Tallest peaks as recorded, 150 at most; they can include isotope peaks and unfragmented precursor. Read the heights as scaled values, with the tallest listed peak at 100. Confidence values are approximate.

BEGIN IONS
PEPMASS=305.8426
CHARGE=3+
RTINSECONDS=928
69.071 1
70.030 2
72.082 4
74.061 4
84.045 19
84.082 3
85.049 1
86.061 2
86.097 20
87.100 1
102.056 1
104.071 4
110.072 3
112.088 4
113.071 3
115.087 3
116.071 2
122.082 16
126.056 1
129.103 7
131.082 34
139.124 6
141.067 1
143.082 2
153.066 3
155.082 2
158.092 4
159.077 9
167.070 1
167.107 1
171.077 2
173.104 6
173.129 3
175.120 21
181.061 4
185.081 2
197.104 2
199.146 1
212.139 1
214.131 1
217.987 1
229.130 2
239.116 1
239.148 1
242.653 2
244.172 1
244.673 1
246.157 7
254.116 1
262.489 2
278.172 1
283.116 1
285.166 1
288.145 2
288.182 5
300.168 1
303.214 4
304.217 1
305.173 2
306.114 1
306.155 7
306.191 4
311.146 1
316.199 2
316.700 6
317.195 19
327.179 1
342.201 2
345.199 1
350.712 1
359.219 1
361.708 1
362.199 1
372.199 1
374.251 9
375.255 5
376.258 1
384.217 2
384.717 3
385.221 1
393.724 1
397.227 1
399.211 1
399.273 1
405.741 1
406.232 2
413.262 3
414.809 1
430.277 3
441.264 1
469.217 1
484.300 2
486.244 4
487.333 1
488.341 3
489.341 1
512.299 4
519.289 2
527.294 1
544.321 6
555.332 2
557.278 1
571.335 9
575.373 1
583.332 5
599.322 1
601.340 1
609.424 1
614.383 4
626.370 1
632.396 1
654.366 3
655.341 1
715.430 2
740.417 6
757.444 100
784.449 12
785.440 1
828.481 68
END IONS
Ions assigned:
imm L/I 86.097
imm L/I isotope 87.100
imm R-NH3 112.088
int. AA-CO 115.087
a2+ 131.082
b2-H2O+ 141.067
int. AA 143.082
y1-NH3+ 158.092
b2+ 159.077
y1+ 175.120
int. GR 214.131
y2-NH3+ 229.130
y2+ 246.157
int. AGR 285.166
b6++ 300.168
y3+ 317.195
y6-NH3++ 342.201
y6++ 350.712
b8-H2O++ 362.199
b4+ 372.199
int. AGRN 399.211
y8-NH3++ 406.232
y4+ 430.277
b5-NH3+ 469.217
b5+ 486.244
y5-NH3+ 527.294
y5+ 544.321
a6+ 571.335
b6+ 599.322
y7-NH3+ 740.417
y7+ 757.444
y8+ 828.481
Leading candidate: SAGRNIAAR (confidence 0.99)
Mods: none | Molecular formula: C36H66N16O12 | Calculated monoisotopic mass: 914.5046 Da | Explained intensity: 59% | Backbone bonds with an ion: 8 of 8 | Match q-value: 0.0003 | Protein: RNA polymerase II-associated protein 1 (RPAP1, Q9BWH6) | Position in protein: 630-638 | Taxon: Homo sapiens | Order not fixed by the main ion series: none

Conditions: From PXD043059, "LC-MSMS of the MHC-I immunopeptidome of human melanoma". The sample analysed here came from Homo sapiens. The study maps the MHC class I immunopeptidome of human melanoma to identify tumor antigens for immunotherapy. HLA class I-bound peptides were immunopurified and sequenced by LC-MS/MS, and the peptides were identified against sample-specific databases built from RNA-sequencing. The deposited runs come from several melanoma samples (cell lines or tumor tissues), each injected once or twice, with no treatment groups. Conditions of this sample: extract: MHC class I immunoprecipitated peptides. No protease step here; the peptides were measured undigested. Acquisition instrument: orbitrap.